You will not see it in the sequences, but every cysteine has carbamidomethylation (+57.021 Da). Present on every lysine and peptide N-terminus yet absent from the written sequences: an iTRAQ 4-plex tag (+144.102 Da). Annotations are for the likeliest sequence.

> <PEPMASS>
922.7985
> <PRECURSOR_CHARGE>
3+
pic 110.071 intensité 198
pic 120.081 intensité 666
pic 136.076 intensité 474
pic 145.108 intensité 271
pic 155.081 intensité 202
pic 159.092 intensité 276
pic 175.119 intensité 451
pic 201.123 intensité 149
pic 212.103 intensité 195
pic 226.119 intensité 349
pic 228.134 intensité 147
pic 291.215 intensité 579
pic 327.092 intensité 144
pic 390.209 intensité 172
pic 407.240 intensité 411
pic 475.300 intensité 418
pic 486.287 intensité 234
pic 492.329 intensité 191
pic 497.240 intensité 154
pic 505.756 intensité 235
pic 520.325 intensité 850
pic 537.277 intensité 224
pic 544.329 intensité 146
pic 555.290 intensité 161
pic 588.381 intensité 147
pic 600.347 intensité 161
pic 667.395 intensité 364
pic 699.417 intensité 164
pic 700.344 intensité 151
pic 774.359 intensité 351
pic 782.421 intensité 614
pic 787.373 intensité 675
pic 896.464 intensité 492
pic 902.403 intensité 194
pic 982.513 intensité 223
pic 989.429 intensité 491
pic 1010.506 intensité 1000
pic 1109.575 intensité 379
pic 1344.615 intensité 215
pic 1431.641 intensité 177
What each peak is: y1 +R 175.119, y3 +TN 390.209, y4 +F 537.277, y5 +Y 700.344, y6 +S 787.373, y7 +D 902.403, y8 +S 989.429, y12 1344.615, y13 +S 1431.641, b2 +VY 407.240, b3 +L 520.325, b4 +F 667.395, b5 +D 782.421, b6 +N 896.464, b7 +N 1010.506, b8 +V 1109.575, a3 492.329, a7 982.513, int LS 201.123, int NL 228.134, imm(F) 120.081, imm(Y) 136.076, whole tag 145.108
Shortlist:
1. VYLFDNNVILSGANLSDSYFTNR | 0.99
Bond coverage: 16 of 22 | Source protein: CDP-diacylglycerol--glycerol-3-phosphate 3-phosphatidyltransferase, mitochondrial (Pgs1, Q8BHF7) | Residues: 220-242 | Species: Mus musculus | Residues whose order the peaks leave open: V1-Y2, G12-L15, T21-N22

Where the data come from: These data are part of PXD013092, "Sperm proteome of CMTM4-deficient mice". Organism(s): Mus musculus. Experimental condition: material: sperm; itraq mix: Cmtm4 knockout and wild type. Protein cleavage by trypsin. Acquisition instrument: Q Exactive.